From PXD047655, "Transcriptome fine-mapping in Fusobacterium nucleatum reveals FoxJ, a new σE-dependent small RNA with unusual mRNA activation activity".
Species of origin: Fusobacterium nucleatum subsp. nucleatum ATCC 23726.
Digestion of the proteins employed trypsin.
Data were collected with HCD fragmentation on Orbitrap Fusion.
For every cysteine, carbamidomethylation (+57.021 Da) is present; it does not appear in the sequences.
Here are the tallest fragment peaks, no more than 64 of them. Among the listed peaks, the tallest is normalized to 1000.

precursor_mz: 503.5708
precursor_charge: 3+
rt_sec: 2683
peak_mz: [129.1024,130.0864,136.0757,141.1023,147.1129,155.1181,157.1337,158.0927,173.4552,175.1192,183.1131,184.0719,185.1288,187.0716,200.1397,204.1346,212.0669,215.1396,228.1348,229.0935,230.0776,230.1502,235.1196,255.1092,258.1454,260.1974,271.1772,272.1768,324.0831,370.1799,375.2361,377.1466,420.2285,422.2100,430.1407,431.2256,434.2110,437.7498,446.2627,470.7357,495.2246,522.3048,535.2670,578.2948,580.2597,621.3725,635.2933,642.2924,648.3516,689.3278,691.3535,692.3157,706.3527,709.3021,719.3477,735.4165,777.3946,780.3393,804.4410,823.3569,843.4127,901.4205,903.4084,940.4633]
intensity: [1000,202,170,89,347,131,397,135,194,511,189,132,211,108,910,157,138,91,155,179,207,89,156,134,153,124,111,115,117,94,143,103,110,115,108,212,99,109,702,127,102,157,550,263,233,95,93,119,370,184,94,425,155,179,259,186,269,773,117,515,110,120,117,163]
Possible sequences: {"KNDFPHQFSGGM[Oxidation]K": "high, 90%"}
Elemental formula: C66H97N19O20S
Calculated mass: 1507.6878 Da
Precursor mass error: +1.8 ppm
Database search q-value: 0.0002
Neutral mass: 1507.691 Da
Fragment ions: 129.1024 = y1-H2O, 130.0864 = y1-NH3, 147.1129 = y1, 230.1502 = y2-CH4SO, 370.1799 = b6++, 431.2256 = y5-CH4SO, 434.2110 = b7++, 495.2246 = y5, 578.2948 = y6-CH4SO, 642.2924 = y6, 706.3527 = y7-CH4SO, 843.4127 = y8-CH4SO, 940.4633 = y9-CH4SO